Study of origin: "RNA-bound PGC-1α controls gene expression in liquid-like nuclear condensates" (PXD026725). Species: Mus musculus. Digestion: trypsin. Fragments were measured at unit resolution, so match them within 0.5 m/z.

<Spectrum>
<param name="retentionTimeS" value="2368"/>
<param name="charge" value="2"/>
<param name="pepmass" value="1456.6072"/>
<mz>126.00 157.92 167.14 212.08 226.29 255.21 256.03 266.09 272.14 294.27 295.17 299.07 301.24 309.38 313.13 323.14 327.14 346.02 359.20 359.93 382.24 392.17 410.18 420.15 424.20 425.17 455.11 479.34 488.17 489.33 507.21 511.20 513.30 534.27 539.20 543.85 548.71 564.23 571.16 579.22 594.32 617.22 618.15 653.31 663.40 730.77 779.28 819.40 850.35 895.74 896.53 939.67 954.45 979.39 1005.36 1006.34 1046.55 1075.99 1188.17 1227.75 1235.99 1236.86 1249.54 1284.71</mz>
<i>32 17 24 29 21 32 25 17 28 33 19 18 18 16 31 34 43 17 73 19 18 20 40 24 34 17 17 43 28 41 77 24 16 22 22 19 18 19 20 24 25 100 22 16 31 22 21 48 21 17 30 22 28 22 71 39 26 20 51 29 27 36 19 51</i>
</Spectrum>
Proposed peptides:
- DGTAPPPQSPSSPGSGQDEDWSDEESPR	0.90
Molecular formula: C119H174N34O52 | Precursor error: -0.6 ppm | From protein: Protein kinase C and casein kinase II substrate protein 3 (Pacsin3, Q99JB8) | Protein's organism: Mus musculus | Neutral mass: 2911.200 Da | Residues whose order the peaks leave open: D1-A4, P7-S12, P13-D18, E19-D20, S22-D23, P27-R28
Peak identities:
| m/z | ion |
|---|---|
| 272.14 | y2 |
| 359.20 | y3 |
| 488.17 | y4 |
| 617.22 | y5 |
| 819.40 | y7 |
| 1005.36 | y8 |
| 1249.54 | y10 |
| 895.74 | y16 2+ |
| 1235.99 | y23 2+ |
| 1284.71 | y24 2+ |
| 539.20 | b6 |
| 327.14 | b4-H2O |
| 424.20 | b5-H2O |
| 511.20 | a6 |
| 1006.34 | y8 M+1 |